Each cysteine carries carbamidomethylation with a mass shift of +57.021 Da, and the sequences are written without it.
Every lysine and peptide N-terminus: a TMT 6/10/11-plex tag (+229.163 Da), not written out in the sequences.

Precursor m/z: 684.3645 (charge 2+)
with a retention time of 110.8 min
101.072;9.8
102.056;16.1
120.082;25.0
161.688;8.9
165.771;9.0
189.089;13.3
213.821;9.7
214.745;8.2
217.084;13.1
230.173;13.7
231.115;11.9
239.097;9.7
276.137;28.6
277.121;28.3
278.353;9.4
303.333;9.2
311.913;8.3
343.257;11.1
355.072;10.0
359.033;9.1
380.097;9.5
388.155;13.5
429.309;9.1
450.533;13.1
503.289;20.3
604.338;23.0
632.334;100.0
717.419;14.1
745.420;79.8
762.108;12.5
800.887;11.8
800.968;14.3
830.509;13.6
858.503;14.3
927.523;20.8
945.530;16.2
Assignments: 343.257 -> b1 +L, 503.289 -> b2 +C, 632.334 -> b3 +E, 745.420 -> b4 +L, 858.503 -> b5 +L, 945.530 -> b6 +S, 276.137 -> y2-18, 277.121 -> y2-17, 927.523 -> b6-18, 604.338 -> a3, 717.419 -> a4, 830.509 -> a5, 189.089 -> internal SE-28, 217.084 -> internal SE, 101.072 -> imm. Q, 102.056 -> imm. E, 120.082 -> imm. F, 230.173 -> whole tag
Best hit: LCELLSEQF (confident)
Modified residues: only the fixed ones; Molecular formula: C58[13C]4H99N12[15N]O19S; Calculated monoisotopic mass: 1366.7005 Da; Precursor mass error: +10.2 ppm; Matched intensity: 71%; Cleavages seen: 6 of 8; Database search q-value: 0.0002; From protein: AP-2 complex subunit alpha-2 (Ap2a2, P17427); Residues whose order the peaks leave open: E7-F9

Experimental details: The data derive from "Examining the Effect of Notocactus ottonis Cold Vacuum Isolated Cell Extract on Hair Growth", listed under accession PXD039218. Topical application of a cactus (Notocactus ottonis) cell extract, minoxidil (positive control) or vehicle was tested for hair growth in mice. Back skin was sampled at 1, 2 and 3 weeks for TMT-based proteomics. Experimental condition: organism: Mus musculus; material: skin; treatment: vehicle (propylene glycol, ethanol, water); time: 1 week; fraction: 4. The protease used was trypsin. Acquisition: HCD on Q Exactive.